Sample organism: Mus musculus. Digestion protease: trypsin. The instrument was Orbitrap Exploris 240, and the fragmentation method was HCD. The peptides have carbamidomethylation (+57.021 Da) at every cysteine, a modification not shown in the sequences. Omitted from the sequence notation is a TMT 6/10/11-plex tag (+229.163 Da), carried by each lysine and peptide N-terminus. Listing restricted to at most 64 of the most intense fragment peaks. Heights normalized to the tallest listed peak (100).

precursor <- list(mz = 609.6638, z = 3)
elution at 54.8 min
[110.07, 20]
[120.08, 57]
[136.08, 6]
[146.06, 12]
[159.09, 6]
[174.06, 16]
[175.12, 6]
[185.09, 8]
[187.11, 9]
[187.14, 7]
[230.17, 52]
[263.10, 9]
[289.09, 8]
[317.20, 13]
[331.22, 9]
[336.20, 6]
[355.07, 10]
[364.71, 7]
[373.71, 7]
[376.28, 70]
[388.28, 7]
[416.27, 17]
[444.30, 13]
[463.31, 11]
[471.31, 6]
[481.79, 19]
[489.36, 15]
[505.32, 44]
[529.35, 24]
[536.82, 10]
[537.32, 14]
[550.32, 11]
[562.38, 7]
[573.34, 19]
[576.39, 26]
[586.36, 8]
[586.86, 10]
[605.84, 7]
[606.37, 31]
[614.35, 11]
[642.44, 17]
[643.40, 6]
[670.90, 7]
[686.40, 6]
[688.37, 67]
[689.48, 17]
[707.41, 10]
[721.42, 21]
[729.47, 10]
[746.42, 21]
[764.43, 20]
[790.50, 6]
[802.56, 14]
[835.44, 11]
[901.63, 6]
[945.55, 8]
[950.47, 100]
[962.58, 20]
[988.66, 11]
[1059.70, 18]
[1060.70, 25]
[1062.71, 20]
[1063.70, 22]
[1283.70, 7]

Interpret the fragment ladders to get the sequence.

Precursor record: m/z 609.6638 | charge 3+ | neutral mass 1825.970 Da.

y ladder, starting at 19.018 for water plus a proton, read from the C-terminus:
y1 376.28: +357.26 = K(+229.16)
y2 505.32: +129.04 = E
y3 606.37: +101.05 = T
y4 707.41: +101.04 = T
y5 764.43: +57.02 = G
Last y ion to MH+: 1062.55 = residues not identified by this step

Beginning at a proton (1.007), read the b ions from the N-terminus:
b1 331.22: +330.21 = T with the terminal +229.16
b2 444.30: +113.08 = L/I
b3 573.34: +129.04 = E
b4 688.37: +115.03 = D
b5 835.44: +147.07 = F
b6 950.47: +115.03 = D

b 950.47 plus y 764.43 differs from the neutral mass plus two protons by 113.08 = L/I

Matched to TLEDFDLGTTEK, 1825.972 Da calc. Caveat: nothing in these steps tells L from I.

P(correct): 99%
Annotation:
120.08	Imm-F
230.17	cleaved tag
263.10	internal DF
331.22	b1
373.71	y5-18^2+
376.28	y1
444.30	b2
505.32	y2
573.34	b3
606.37	y3
688.37	b4
707.41	y4
746.42	y5-18
764.43	y5
835.44	b5
950.47	b6